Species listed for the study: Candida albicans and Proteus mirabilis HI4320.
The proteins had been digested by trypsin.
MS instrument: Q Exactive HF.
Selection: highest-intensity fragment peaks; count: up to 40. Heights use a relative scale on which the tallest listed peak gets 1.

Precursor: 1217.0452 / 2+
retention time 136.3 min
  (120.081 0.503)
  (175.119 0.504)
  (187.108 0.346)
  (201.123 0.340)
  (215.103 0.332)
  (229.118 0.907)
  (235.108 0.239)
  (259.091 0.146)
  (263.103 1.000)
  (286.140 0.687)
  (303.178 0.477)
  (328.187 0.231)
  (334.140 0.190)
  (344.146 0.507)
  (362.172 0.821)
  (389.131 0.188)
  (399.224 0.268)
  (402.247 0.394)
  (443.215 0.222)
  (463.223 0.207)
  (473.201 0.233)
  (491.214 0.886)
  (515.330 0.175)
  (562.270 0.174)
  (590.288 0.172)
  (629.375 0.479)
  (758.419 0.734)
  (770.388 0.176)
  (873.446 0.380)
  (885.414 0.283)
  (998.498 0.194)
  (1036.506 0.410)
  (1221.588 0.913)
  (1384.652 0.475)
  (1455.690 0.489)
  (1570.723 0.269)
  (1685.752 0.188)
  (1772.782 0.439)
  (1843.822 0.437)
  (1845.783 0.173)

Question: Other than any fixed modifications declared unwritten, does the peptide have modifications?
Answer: No.

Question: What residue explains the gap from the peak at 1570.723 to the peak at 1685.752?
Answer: A residue mass of 115.027, that of aspartate (D), matches the observed gap of 115.029.

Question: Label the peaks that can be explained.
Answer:
- 263.103: b(2)
- 1221.588: y(10)
- 229.118: internal-VE
- 491.214: b(4)
- 362.172: b(3)
- 758.419: y(6)
- 344.146: internal-DVE
- 175.119: y(1)
- 120.081: immonium F
- 1455.690: y(12)
- 629.375: y(5)
- 303.178: y(2)
- 1384.652: y(11)
- 1772.782: y(15)
- 1843.822: y(16)
- 1036.506: y(8)
- 402.247: y(3)
- 873.446: y(7)
- 187.108: internal-DV-CO
- 201.123: internal-VE-CO
- 215.103: internal-DV
- 1570.723: y(13)
- 399.224: internal-VEVA
- 235.108: a(2)
- 473.201: b(4)-H2O
- 328.187: internal-VEV
- 443.215: internal-DVEV
- 463.223: a(4)
- 1685.752: y(14)
- 389.131: internal-ASDD
- 515.330: y(4)
- 590.288: b(5)

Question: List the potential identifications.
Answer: FDVEVASDDAYGQYDENLVQR (confidence 99%)

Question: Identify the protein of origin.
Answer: Peptidyl-prolyl cis-trans isomerase (slyD, B4EYW7, Proteus mirabilis), residues 58 to 78.

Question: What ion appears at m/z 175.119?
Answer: That's y(1) at m/z 175.119, in other words the last residue (R), charge 1+.